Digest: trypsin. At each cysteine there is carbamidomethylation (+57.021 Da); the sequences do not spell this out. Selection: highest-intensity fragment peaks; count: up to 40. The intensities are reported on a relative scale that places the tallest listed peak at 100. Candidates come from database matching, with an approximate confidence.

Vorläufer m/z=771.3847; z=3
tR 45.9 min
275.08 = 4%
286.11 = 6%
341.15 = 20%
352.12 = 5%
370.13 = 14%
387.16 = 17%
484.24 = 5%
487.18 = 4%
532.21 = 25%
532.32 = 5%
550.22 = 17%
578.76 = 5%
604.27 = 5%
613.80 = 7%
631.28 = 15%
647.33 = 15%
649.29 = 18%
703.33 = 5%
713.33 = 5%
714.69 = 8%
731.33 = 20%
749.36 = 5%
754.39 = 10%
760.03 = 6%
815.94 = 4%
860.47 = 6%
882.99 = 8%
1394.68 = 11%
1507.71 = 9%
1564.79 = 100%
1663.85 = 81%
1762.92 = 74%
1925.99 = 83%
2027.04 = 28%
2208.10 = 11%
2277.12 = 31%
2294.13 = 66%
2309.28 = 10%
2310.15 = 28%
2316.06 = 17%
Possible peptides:
* GNNTYVVGITGNFDDAQTAVKK, highly likely
Molecular formula: C100H158N28O35
Theoretical neutral mass: 2311.1444 Da
Share of listed intensity explained: 66%
Bond coverage: 9 of 21
Measured neutral mass: 2311.132 Da
Order not fixed by the main ion series: G1-N3, G11-D14, D15-K22
Matched peaks: y15 at 1564.79, y18 at 1925.99, y16 at 1663.85, y17 at 1762.92, y19 at 2027.04, b5-H2O at 532.21, b7-NH3 at 731.33, b6 at 649.29, b5 at 550.22, b4 at 387.16, b6-H2O at 631.28, y12^2 at 647.33, b4-NH3 at 370.13, y13 at 1394.68, y14^2 at 754.39, b3 at 286.11, y8 at 860.47